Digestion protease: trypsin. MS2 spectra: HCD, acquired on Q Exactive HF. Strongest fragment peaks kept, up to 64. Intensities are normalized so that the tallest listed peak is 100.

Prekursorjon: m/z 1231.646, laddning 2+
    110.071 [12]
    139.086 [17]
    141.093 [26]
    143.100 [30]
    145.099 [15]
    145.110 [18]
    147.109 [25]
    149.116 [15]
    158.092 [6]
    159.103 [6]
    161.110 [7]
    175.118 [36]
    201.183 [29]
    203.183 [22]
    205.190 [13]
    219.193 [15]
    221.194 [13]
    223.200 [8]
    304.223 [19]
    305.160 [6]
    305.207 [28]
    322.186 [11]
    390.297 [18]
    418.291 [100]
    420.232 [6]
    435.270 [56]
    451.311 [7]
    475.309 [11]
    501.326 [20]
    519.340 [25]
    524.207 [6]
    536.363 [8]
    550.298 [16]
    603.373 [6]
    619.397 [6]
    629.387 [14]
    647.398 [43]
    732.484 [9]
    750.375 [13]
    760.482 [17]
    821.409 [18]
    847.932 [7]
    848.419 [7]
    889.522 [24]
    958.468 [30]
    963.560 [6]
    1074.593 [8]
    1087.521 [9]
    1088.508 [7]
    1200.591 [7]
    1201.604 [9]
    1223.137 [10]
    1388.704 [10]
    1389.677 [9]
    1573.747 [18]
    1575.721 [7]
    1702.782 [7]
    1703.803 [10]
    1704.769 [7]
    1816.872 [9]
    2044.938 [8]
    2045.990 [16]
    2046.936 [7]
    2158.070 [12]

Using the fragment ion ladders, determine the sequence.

The 2+ precursor at m/z 1231.646 corresponds to a neutral mass of 2461.277 Da.

In the y series, reading runs from the C-terminus and begins at water plus a proton (19.018):
y1 175.118: +156.100 = R
y2 322.186: +147.068 = F
y3 435.270: +113.084 = L/I
y4 550.298: +115.028 = D
y6 750.375: +200.077 = tentatively A + E, order unknown
y7 821.409: +71.034 = A
y8 958.468: +137.059 = H
y9 1087.521: +129.053 = E
y10 1200.591: +113.070 = L/I
y(n) 1573.747: +373.156 = a gap, not read here
y(n) 1702.782: +129.035 = E
MH+ - last y ion: 759.50 = a gap, not read here

Series: b; read from: N-terminus; start: a proton (1.007):
b1 418.291: +417.284 = L/I with the terminal +304.21
b2 519.340: +101.049 = T
b3 647.398: +128.058 = Q
b4 760.482: +113.084 = L/I
b5 889.522: +129.040 = E
b7 1074.593: +185.071 = tentatively A + N, or G + Q, order unknown

The complement of y 1200.591 lies 188.11 from b 1074.593: a gap, not read here

Reading, N- to C-terminus: (itraq8)-LTQLE[185.071 Da][188.11 Da]LEHA[200.077 Da]DLFR (unresolved stretches are given as masses). Leu and Ile weigh the same, so both are written L.

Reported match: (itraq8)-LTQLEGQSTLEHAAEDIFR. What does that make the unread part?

GQ weighs 185.080, for the gap of 185.071.
ST weighs 188.080, for the gap of 188.11.
AE weighs 200.080, for the gap of 200.077.
Its calculated mass is 2461.276 Da, and the precursor gives 2461.277.

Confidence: firm, 99%
Marked peaks: 175.12: y1; 322.19: y2; 435.27: y3; 550.30: y4; 750.38: y6; 821.41: y7; 958.47: y8; 1087.52: y9; 1200.59: y10; 1573.75: y14; 1702.78: y15; 418.29: b1; 519.34: b2; 647.40: b3; 760.48: b4; 889.52: b5; 1074.59: b7; 158.09: y1-NH3; 305.16: y2-NH3; 501.33: b2-H2O; 629.39: b3-H2O; 847.93: b13-H2O(2+); 390.30: a1; 619.40: a3; 732.48: a4; 1223.14: parent-NH3(2+); 110.07: H immonium; 1201.60: y10 isotope